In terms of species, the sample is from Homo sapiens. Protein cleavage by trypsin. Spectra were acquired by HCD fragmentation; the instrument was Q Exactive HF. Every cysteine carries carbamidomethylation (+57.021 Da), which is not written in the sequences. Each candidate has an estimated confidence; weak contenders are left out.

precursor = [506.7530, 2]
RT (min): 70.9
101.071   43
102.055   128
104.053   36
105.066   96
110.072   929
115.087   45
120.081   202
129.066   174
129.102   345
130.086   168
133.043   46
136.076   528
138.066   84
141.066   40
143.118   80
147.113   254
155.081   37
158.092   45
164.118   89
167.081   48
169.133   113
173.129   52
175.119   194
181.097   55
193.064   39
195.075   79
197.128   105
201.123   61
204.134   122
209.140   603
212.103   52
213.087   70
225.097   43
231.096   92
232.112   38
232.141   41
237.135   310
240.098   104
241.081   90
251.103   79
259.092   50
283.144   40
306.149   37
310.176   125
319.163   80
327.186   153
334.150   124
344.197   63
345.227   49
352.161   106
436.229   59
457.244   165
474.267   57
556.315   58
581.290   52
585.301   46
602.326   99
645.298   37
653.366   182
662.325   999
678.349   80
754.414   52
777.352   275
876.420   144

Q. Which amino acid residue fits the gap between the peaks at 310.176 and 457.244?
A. The residue mass of phenylalanine (F) is 147.068, which matches the gap of 147.068.

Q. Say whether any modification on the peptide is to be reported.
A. Nope.

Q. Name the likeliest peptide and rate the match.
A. EETPVFYK
Confidence in the match: 99%

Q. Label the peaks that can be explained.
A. a1 at 102.06; F immonium at 120.08; y1-H2O at 129.10; y1-NH3 at 130.09; Y immonium at 136.08; y1 at 147.11; a2 at 231.10; b2-H2O at 241.08; b2 at 259.09; y2 at 310.18; y5++ at 327.19; internal-PVF at 344.20; y3 at 457.24; y4 at 556.32; y5 at 653.37; y6 at 754.41

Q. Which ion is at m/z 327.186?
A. m/z 327.186: y5++, the last 5 residues (PVFYK), charge 2+.

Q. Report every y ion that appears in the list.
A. y1, y2, y3, y4, y5 and y6.

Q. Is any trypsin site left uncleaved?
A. No.